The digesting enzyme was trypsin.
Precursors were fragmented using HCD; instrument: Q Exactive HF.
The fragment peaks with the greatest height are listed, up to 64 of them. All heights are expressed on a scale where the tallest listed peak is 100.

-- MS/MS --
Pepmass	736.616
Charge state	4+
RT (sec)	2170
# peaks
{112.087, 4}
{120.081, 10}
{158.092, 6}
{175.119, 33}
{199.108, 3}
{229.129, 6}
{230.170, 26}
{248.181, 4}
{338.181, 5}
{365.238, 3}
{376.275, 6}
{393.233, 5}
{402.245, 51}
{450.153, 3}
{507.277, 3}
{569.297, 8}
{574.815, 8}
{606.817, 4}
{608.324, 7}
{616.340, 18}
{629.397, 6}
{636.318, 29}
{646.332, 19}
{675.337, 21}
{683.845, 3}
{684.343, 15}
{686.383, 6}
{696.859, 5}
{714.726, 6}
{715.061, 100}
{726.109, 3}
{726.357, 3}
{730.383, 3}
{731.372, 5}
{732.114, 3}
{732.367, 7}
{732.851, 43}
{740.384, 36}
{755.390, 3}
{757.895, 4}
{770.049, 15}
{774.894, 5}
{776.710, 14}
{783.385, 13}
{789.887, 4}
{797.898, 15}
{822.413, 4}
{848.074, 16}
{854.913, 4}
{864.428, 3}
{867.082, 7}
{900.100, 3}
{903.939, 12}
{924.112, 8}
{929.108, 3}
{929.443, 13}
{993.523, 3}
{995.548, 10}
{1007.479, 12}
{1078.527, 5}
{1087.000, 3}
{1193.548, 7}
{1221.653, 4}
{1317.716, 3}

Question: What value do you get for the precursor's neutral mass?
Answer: With 1.00728 as the proton mass, (m/z − 1.00728) × 4 = 2942.435 Da.

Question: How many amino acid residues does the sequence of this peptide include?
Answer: The peptide has 22 residues.

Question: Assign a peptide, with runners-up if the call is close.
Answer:
  (tmt)-YGGEFPTRPDN(deam)K(tmt)DFEDVDGVAR (confidence 99%)

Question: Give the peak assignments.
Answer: y4 at 402.245; b11++ at 732.851; y11++ at 740.384; y1 at 175.119; b4 at 636.318; cleaved tag at 230.170; b10++ at 675.337; b13+++ at 646.332; y6 at 616.340; b18+++ at 848.074; y18+++ at 770.049; y12++ at 797.898; b16+++ at 776.710; b5 at 783.385; y9 at 1007.479; y14++ at 903.939; F immonium at 120.081; b8++ at 569.297; precursor-NH3++++ at 732.367; b19+++ at 867.082; a4 at 608.324; y2-NH3 at 229.129; y1-NH3 at 158.092; b1 at 393.233; y7 at 731.372; R-NH3 immonium at 112.087; b3 at 507.277; internal PT at 199.108; a5 at 755.390; a1 at 365.238; precursor-H2O++++ at 732.114; b20+++ at 900.100